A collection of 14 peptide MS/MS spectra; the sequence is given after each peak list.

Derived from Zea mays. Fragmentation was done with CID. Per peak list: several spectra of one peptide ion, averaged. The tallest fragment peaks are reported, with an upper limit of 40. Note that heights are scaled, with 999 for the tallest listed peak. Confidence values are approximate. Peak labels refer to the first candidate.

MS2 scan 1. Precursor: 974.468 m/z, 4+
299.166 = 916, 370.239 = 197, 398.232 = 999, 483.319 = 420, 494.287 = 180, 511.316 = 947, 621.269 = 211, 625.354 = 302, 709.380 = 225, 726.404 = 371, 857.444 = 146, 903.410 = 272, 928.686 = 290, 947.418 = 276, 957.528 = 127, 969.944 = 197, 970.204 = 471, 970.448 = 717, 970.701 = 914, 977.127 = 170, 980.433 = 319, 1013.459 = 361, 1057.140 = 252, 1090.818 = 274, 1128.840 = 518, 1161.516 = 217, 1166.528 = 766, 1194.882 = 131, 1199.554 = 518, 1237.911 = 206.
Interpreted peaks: 621.269 -> y5, 980.433 -> y24^3, 1013.459 -> y25^3 +V, 1057.140 -> y26^3 +M, 1090.818 -> y27^3 +T, 1128.840 -> y28^3 +N, 1166.528 -> y29^3 +L, 1199.554 -> y30^3 +V, 299.166 -> b3 +ANI, 398.232 -> b4 +V, 511.316 -> b5 +L, 625.354 -> b6 +N, 726.404 -> b7 +T, 857.444 -> b8 +M, 494.287 -> b5-NH3, 709.380 -> b7-NH3, 370.239 -> a4, 483.319 -> a5, 969.944 -> precursor-H2O^4, 970.204 -> precursor-NH3^4, 970.448 -> precursor-NH3^4 isotope, 970.701 -> precursor-NH3^4 2nd isotope
Leading candidate: ANIVLNTMVTMFSEYC(cam)ETKFEVEPVEVIHHDGR - 90%
Residues whose order the peaks leave open: A1-I3, T10-I28, H29-R33

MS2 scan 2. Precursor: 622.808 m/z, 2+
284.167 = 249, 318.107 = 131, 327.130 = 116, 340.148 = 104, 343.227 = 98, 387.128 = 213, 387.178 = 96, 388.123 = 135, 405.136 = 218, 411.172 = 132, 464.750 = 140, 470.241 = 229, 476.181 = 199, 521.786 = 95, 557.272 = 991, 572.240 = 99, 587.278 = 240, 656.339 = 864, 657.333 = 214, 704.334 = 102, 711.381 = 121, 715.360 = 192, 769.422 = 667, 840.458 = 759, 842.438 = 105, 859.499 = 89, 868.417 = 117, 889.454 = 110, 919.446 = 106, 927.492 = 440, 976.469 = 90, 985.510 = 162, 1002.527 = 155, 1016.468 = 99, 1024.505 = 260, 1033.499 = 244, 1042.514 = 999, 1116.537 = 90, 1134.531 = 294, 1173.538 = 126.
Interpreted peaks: 284.167 -> y2 +HK, 470.241 -> y3 +W, 557.272 -> y4 +S, 656.339 -> y5 +V, 769.422 -> y6 +L, 840.458 -> y7 +A, 927.492 -> y8 +S, 1042.514 -> y9 +D, 1173.538 -> y10 +M, 587.278 -> y10^2, 318.107 -> b3 +AMD, 405.136 -> b4 +S, 476.181 -> b5 +A, 1024.505 -> y9-H2O, 387.128 -> b4-H2O, 387.178 -> int. DSAL, 411.172 -> int. SWH, 657.333 -> y5 isotope
Leading candidate: AMDSALVSWHK - 99%
Residues whose order the peaks leave open: H10-K11

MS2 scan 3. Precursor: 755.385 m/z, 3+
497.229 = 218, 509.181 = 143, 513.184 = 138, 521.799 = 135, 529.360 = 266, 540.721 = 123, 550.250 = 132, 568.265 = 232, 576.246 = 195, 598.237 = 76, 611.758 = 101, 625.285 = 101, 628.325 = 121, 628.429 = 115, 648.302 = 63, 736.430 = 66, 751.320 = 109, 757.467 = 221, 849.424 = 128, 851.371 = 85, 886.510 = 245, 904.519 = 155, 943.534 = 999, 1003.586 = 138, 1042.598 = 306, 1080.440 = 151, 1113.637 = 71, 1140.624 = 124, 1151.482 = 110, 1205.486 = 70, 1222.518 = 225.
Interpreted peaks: 529.360 -> y5, 628.429 -> y6 +V, 757.467 -> y7 +E, 886.510 -> y8 +E, 943.534 -> y9 +G, 1042.598 -> y10 +V, 521.799 -> y10^2, 1113.637 -> y11 +A, 497.229 -> b5, 568.265 -> b6 +A, 625.285 -> b7 +G, 851.371 -> b9 +PE, 1080.440 -> b12 +GGD, 1151.482 -> b13 +A, 1222.518 -> b14 +A, 550.250 -> b6-H2O, 1205.486 -> b14-NH3
Leading candidate: DQGPVAGPEGGDAAVGEEVVAVLK - 99%
Residues whose order the peaks leave open: D1-V5, P8-E9, G10-D12, V20-K24

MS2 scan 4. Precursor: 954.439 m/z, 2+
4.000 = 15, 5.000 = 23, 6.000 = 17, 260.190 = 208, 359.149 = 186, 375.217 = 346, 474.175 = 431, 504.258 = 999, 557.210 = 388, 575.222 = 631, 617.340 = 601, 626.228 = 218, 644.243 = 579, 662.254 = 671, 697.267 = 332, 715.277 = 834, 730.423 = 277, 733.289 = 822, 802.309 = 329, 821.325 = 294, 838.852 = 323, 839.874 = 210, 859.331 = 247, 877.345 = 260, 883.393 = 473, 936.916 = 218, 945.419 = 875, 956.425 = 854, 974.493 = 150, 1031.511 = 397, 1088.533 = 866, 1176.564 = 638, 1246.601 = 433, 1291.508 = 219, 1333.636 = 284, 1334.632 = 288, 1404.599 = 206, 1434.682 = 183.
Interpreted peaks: 260.190 -> y2 +LK, 375.217 -> y3 +D, 504.258 -> y4 +E, 617.340 -> y5 +I, 730.423 -> y6 +L, 974.493 -> y8 +DE, 1031.511 -> y9 +G, 1088.533 -> y10 +G, 1246.601 -> y12 +AS, 1333.636 -> y13 +S, 1434.682 -> y14 +T, 839.874 -> y16^2 +ED, 883.393 -> y17^2 +S, 359.149 -> b4, 474.175 -> b5 +D, 575.222 -> b6 +T, 662.254 -> b7 +S, 733.289 -> b8 +A, 877.345 -> b10 +SG, 1291.508 -> b14, 1404.599 -> b15 +I, 557.210 -> b6-H2O, 644.243 -> b7-H2O, 715.277 -> b8-H2O, 802.309 -> b9-H2O, 859.331 -> b10-H2O, 945.419 -> precursor-H2O^2, 1334.632 -> y13 isotope
Leading candidate: AASEDTSASGGDELIEDLK - 99%
Residues whose order the peaks leave open: D12-E13, L18-K19

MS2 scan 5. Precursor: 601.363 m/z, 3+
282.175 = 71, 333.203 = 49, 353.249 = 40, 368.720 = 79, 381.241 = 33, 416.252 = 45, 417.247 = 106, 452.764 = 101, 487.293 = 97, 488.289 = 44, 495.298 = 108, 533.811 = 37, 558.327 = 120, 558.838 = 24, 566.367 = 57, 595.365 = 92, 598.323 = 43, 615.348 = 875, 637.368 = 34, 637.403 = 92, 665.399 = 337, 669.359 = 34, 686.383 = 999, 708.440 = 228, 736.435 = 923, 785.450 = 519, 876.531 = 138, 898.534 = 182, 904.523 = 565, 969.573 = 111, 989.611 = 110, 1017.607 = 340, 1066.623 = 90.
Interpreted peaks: 416.252 -> y3 +LQR, 487.293 -> y4 +A, 558.327 -> y5 +A, 615.348 -> y6 +G, 686.383 -> y7 +A, 785.450 -> y8 +V, 898.534 -> y9 +L, 969.573 -> y10 +A, 1066.623 -> y11 +P, 533.811 -> y11^2, 495.298 -> b5, 665.399 -> b7 +VA, 333.203 -> b7^2, 736.435 -> b8 +A, 368.720 -> b8^2, 417.247 -> b9^2 +P, 904.523 -> b10 +A, 452.764 -> b10^2, 1017.607 -> b11 +L, 558.838 -> b12^2 +V, 598.323 -> y6-NH3, 669.359 -> y7-NH3, 637.403 -> a7, 708.440 -> a8, 876.531 -> a10, 989.611 -> a11, 282.175 -> int. PAL, 381.241 -> int. PALV, 488.289 -> y4 isotope
Leading candidate: ARPVAVAAPALVAGAALQR - 99%
Residues whose order the peaks leave open: A1-A5, V6-A7, L17-R19

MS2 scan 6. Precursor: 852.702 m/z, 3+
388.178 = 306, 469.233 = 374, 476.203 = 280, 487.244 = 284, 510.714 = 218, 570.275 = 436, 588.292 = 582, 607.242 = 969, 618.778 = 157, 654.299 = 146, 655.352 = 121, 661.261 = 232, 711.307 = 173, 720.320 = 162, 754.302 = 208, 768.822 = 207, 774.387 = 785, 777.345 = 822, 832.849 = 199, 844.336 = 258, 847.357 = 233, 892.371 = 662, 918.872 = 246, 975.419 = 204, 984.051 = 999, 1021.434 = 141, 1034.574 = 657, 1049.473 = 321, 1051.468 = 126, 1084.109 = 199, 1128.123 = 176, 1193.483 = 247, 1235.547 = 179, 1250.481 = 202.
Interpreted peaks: 476.203 -> y4, 607.242 -> y5 +M, 720.320 -> y6 +I, 777.345 -> y7 +G, 892.371 -> y8 +D, 510.714 -> y9^2 +Q, 1250.481 -> y11 +DD, 661.261 -> y12^2 +A, 754.302 -> y13^2 +W, 1193.483 -> y20^2, 1049.473 -> b9, 1235.547 -> b10 +W, 711.307 -> b12^2 +AD, 768.822 -> b13^2 +D, 832.849 -> b14^2 +Q, 918.872 -> b16^2 +DG, 975.419 -> b17^2 +I
Leading candidate: AVYAC(cam)SHLFWADDQDGIMDGER - 99%
Residues whose order the peaks leave open: A1-V2, Y3-F9, D19-R22

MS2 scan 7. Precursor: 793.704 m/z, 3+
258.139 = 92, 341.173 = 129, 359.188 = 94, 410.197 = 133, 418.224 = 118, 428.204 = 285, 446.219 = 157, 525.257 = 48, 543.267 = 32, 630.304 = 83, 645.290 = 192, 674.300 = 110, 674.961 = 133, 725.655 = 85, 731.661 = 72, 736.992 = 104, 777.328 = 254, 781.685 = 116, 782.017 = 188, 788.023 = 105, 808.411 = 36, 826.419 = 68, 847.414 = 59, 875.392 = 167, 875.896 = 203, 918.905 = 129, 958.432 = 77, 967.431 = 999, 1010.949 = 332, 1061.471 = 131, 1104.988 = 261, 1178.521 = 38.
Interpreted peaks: 847.414 -> y7, 1178.521 -> y10 +TDD, 777.328 -> y13^2 +PYD, 875.392 -> y15^2 +PV, 918.905 -> y16^2 +S, 967.431 -> y17^2 +P, 1010.949 -> y18^2 +S, 1061.471 -> y19^2 +T, 1104.988 -> y20^2 +S, 736.992 -> y20^3, 258.139 -> b3 +AVS, 359.188 -> b4 +T, 446.219 -> b5 +S, 543.267 -> b6 +P, 630.304 -> b7 +S, 826.419 -> b9 +PV, 958.432 -> y17-H2O^2, 341.173 -> b4-H2O, 428.204 -> b5-H2O, 525.257 -> b6-H2O, 808.411 -> b9-H2O, 875.896 -> b17-H2O^2, 418.224 -> a5, 788.023 -> precursor-NH3^3
Leading candidate: AVSTSPSPVPYDTDDVHEYATK - 90%
Residues whose order the peaks leave open: A1-V2, P8-V9, P10-D12, T13-D15, V16-K22

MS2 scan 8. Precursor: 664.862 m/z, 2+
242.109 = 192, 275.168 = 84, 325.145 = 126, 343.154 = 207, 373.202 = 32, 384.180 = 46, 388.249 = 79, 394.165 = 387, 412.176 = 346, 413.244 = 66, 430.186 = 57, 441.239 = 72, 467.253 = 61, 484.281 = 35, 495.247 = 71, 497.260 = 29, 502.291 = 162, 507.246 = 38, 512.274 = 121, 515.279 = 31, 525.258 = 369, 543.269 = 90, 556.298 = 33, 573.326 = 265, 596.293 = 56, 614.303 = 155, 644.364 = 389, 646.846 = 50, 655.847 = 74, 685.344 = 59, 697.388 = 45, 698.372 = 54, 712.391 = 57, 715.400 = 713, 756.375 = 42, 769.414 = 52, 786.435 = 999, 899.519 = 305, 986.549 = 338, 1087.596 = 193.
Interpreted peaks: 275.168 -> y3 +AGK, 388.249 -> y4 +L, 502.291 -> y5 +N, 573.326 -> y6 +A, 644.364 -> y7 +A, 715.400 -> y8 +A, 786.435 -> y9 +A, 899.519 -> y10 +L, 986.549 -> y11 +S, 1087.596 -> y12 +T, 242.109 -> b3 +(ac)-AGA, 343.154 -> b4 +T, 430.186 -> b5 +S, 543.269 -> b6 +L, 614.303 -> b7 +A, 685.344 -> b8 +A, 756.375 -> b9 +A, 556.298 -> y6-NH3, 698.372 -> y8-NH3, 769.414 -> y9-NH3, 325.145 -> b4-H2O, 412.176 -> b5-H2O, 525.258 -> b6-H2O, 596.293 -> b7-H2O, 515.279 -> a6, 655.847 -> precursor-H2O^2, 373.202 -> int. ATSL
Leading candidate: (ac)-AGATSLAAAANLAGK - 99%
Residues whose order the peaks leave open: A1-A3, A13-K15

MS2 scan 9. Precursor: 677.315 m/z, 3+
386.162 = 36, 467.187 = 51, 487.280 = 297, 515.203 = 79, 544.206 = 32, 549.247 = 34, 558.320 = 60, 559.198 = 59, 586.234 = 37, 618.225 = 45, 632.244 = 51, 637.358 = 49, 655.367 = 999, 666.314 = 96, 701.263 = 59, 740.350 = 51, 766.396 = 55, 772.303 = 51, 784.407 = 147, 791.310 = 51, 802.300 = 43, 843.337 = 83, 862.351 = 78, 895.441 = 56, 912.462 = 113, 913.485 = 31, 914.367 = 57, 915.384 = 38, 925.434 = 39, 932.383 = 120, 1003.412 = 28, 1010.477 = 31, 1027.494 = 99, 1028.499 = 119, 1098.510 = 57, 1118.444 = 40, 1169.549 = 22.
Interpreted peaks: 487.280 -> y5, 558.320 -> y6 +A, 655.367 -> y7 +P, 784.407 -> y8 +E, 912.462 -> y9 +Q, 1027.494 -> y10 +D, 1098.510 -> y11 +A, 1169.549 -> y12 +A, 618.225 -> b7, 932.383 -> b11, 1003.412 -> b12 +A, 1118.444 -> b13 +D, 637.358 -> y7-H2O, 766.396 -> y8-H2O, 895.441 -> y9-NH3, 1010.477 -> y10-NH3, 701.263 -> b8-H2O, 772.303 -> b9-H2O, 843.337 -> b10-H2O, 914.367 -> b11-H2O, 386.162 -> int. AADQ, 915.384 -> b11-H2O isotope, 1028.499 -> y10 isotope
Leading candidate: AASSGEDTAAAADQEPAPAATK - 90%
Residues whose order the peaks leave open: A1-D7, T8-A10, P18-K22

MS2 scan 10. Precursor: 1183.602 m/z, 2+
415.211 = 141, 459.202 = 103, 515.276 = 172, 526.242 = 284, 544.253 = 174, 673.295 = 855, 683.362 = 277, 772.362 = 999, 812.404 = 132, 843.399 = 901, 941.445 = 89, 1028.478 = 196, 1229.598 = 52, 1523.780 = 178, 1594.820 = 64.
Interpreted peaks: 515.276 -> y5, 683.362 -> y7 +PA, 812.404 -> y8 +E, 941.445 -> y9 +E, 1028.478 -> y10 +S, 1523.780 -> y15, 1594.820 -> y16 +A, 415.211 -> b4, 544.253 -> b5 +E, 673.295 -> b6 +E, 772.362 -> b7 +V, 843.399 -> b8 +A, 526.242 -> b5-H2O, 459.202 -> int. VTEE
Leading candidate: (ac)-ATVTEEVAPVVTVSEEPAPEAAK - 90%
Residues whose order the peaks leave open: A1-T4, P9-V13, P17-A18, P19-K23

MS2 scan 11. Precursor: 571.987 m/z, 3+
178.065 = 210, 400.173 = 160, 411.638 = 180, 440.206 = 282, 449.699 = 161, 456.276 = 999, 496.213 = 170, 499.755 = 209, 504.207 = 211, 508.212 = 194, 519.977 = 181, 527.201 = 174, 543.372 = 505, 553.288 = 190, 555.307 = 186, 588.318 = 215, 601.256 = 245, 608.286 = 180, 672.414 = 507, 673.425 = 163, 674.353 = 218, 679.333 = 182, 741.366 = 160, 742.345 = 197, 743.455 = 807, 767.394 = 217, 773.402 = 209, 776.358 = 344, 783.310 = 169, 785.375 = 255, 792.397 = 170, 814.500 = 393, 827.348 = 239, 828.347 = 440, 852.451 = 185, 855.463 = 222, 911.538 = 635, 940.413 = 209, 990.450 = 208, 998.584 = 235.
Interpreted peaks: 543.372 -> y5, 672.414 -> y6 +E, 743.455 -> y7 +A, 814.500 -> y8 +A, 911.538 -> y9 +P, 998.584 -> y10 +S, 456.276 -> b5, 555.307 -> y11-H2O^2, 785.375 -> b8-H2O, 440.206 -> int. PAAEA, 553.288 -> int. PAAEAL, 673.425 -> y6 isotope
Leading candidate: ALTLGMESPAAEALIVK - 90%
Residues whose order the peaks leave open: A1-G5, M6-E7, A13-K17

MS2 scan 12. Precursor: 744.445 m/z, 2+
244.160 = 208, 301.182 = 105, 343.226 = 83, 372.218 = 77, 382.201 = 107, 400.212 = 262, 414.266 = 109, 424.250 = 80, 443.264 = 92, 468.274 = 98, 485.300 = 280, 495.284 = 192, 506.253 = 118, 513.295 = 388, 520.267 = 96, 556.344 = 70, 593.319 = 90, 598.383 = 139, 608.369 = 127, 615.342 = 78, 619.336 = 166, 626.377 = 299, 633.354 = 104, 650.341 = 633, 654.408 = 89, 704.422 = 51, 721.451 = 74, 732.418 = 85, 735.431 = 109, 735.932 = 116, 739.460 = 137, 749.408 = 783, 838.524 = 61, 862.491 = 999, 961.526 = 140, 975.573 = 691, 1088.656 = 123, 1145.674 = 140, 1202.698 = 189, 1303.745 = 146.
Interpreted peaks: 244.160 -> y2 +PK, 343.226 -> y3 +V, 593.319 -> y5 +SY, 650.341 -> y6 +G, 749.408 -> y7 +V, 862.491 -> y8 +I, 975.573 -> y9 +I, 1088.656 -> y10 +L, 1202.698 -> y12 +GG, 1303.745 -> y13 +T, 400.212 -> b5, 513.295 -> b6 +L, 626.377 -> b7 +I, 739.460 -> b8 +I, 838.524 -> b9 +V, 382.201 -> b5-H2O, 495.284 -> b6-H2O, 608.369 -> b7-H2O, 721.451 -> b8-H2O, 372.218 -> a5, 485.300 -> a6, 598.383 -> a7, 735.431 -> precursor-H2O^2, 735.932 -> precursor-H2O^2 isotope
Leading candidate: ALTGGLIIVGSYVPK - 99%
Residues whose order the peaks leave open: A1-L2, S11-Y12, P14-K15

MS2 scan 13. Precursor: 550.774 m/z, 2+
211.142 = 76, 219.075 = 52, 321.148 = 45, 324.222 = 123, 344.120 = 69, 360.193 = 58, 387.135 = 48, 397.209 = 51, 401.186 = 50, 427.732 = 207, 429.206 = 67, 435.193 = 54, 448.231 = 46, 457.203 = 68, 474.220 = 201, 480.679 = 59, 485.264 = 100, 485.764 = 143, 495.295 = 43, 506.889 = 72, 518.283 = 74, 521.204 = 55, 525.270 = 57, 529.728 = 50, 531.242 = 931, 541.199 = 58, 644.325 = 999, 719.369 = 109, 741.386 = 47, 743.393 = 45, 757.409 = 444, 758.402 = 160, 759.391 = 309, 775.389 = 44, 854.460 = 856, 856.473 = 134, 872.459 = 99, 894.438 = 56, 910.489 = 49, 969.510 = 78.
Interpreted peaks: 474.220 -> y4, 531.242 -> y5 +G, 644.325 -> y6 +L, 757.409 -> y7 +L, 854.460 -> y8 +P, 427.732 -> y8^2, 344.120 -> b3 +DMP, 457.203 -> b4 +L, 219.075 -> a2, 429.206 -> a4, 211.142 -> int. PL, 324.222 -> int. PLL, 758.402 -> y7 isotope
Leading candidate: DMPLLGPSDR - 99%
Residues whose order the peaks leave open: D1-M2, P7-R10

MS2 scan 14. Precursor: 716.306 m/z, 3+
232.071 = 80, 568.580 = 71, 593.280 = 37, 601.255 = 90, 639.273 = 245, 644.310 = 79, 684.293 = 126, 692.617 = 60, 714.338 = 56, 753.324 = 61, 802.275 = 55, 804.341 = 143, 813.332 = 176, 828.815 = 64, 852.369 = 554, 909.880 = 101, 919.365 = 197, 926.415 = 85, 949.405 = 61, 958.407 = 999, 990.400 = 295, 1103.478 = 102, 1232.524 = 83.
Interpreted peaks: 644.310 -> y5, 804.341 -> y6 +C(cam), 919.365 -> y7 +D, 990.400 -> y8 +A, 1103.478 -> y9 +I, 1232.524 -> y10 +E, 753.324 -> y12^2 +C(cam)I, 852.369 -> y14^2 +PT, 909.880 -> y15^2 +D, 958.407 -> y16^2 +P, 639.273 -> y16^3, 692.617 -> y17^3 +C(cam), 232.071 -> b2 +AC(cam), 802.275 -> b7, 949.405 -> y16-H2O^2, 601.255 -> int. PTC(cam)IE, 684.293 -> int. PDPTC(cam)I, 714.338 -> int. PTC(cam)IEI
Leading candidate: AC(cam)PDPTC(cam)IEIADC(cam)C(cam)SHLK - 99%
Residues whose order the peaks leave open: P5-T6, C14-K18